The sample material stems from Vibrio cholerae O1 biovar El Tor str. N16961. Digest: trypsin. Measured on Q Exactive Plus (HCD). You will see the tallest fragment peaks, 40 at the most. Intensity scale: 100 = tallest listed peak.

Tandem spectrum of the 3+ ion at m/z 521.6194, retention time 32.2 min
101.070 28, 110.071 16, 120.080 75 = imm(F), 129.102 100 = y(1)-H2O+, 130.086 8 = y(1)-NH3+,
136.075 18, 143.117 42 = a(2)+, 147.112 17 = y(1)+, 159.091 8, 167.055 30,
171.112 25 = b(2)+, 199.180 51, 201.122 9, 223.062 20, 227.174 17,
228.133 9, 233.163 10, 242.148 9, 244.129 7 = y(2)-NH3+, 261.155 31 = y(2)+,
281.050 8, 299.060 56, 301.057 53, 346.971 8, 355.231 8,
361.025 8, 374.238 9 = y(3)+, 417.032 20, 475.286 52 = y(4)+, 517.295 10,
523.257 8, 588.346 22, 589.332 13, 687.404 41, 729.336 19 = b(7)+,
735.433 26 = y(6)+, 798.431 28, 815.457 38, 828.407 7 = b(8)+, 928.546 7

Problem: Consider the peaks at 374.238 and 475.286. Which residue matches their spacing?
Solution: It works out to 101.048, which fits threonine (T) (residue mass 101.048).

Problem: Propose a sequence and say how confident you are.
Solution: VAEGKDEVFITLNK (confidence 99%)

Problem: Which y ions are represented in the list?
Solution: y1, y2, y3, y4 and y6.

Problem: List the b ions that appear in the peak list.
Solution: b2, b7 and b8.

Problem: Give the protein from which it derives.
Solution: DNA-directed RNA polymerase subunit alpha (rpoA, Q9KP08), residues 92 to 105.